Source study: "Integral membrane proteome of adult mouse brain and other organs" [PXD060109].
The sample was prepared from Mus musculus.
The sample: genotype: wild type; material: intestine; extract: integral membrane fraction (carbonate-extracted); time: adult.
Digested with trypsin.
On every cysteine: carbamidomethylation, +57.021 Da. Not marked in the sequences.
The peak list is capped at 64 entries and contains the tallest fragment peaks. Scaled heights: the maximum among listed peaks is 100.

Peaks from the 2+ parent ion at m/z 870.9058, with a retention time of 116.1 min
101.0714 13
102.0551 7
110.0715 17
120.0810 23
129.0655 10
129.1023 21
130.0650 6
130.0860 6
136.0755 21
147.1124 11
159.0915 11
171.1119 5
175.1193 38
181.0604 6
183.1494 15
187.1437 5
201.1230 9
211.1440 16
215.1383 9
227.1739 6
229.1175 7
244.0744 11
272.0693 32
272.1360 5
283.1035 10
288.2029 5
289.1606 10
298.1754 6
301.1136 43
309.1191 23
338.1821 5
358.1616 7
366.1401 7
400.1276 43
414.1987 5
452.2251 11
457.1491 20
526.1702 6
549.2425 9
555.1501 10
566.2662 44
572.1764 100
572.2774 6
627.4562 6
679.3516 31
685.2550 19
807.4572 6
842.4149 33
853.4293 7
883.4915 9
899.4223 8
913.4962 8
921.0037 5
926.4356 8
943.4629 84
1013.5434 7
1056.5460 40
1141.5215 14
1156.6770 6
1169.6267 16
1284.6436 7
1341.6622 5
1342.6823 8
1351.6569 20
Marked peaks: 175.1193 y1 +R; 289.1606 y2 +N; 452.2251 y3 +Y; 566.2662 y4 +N; 679.3516 y5 +I; 842.4149 y6 +Y; 943.4629 y7 +T; 1056.5460 y8 +I; 1169.6267 y9 +L; 1284.6436 y10 +D; 272.0693 b2 +[-17.0265]-QC; 400.1276 b3 +Q; 457.1491 b4 +G; 572.1764 b5 +D; 685.2550 b6 +L; 272.1360 y2-NH3; 549.2425 y4-NH3; 926.4356 y7-NH3; 555.1501 b5-NH3; 244.0744 a2; 187.1437 IT-CO internal; 201.1230 DL-CO internal; 215.1383 IT internal; 227.1739 LI internal; 229.1175 DL internal; 301.1136 QGD internal; 414.1987 QGDL internal; 101.0714 Q immonium; 136.0755 Y immonium
First choice: [-17.0265]-QCQGDLITYINYNR
Confidence: near certain
Elemental formula: C75H113N21O25S | Theoretical neutral mass: 1739.7937 Da | Precursor error: +1.9 ppm | Explained intensity: 67% | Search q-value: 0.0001 | Precursor neutral mass: 1739.797 Da